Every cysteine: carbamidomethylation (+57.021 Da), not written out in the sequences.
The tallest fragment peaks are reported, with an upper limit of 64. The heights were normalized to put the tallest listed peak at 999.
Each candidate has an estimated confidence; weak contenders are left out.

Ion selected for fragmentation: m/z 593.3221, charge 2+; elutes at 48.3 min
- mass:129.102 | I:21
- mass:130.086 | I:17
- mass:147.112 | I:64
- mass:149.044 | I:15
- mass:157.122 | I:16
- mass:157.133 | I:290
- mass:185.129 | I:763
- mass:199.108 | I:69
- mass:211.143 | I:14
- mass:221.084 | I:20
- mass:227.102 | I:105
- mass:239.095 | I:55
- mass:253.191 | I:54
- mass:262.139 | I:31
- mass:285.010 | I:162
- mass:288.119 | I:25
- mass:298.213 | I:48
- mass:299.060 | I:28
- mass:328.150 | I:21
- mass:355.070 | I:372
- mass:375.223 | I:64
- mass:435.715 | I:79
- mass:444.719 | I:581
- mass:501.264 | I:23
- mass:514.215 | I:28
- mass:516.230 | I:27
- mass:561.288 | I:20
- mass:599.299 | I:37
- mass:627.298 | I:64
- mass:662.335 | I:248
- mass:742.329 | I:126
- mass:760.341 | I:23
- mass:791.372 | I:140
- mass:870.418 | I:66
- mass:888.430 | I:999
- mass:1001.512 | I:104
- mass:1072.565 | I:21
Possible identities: {"LALPETGELDK": "very strong"}
Modifications: none
Molecular formula: C52H88N12O19
Precursor mass error: +0.7 ppm
Matched intensity: 80%
Observed mass: 1184.630 Da
Order taken from the database: L1-A2, G7-E8
Fragment assignments: [(129.102, "y1-H2O"), (130.086, "y1-NH3"), (147.112, "y1"), (157.133, "a2"), (185.129, "b2"), (199.108, "int. PE-CO"), (211.143, "int. LP"), (227.102, "int. PE"), (262.139, "y2"), (288.119, "int. ETG"), (298.213, "b3"), (328.150, "int. PET"), (375.223, "y3"), (435.715, "y8-H2O^2"), (444.719, "y8^2"), (501.264, "y9^2"), (514.215, "int. PETGE"), (561.288, "y5"), (627.298, "int. PETGEL"), (662.335, "y6"), (791.372, "y7"), (870.418, "y8-H2O"), (888.430, "y8"), (1001.512, "y9")]

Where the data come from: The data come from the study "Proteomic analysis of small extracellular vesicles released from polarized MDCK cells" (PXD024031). Taxonomy: Canis lupus familiaris. Conditions of this sample: strain: MDCK; material: small extracellular vesicles (100,000 g pellet) from conditioned medium; medium: culture medium without fetal bovine serum. Proteins were cut into peptides with trypsin. These spectra were measured on Q Exactive.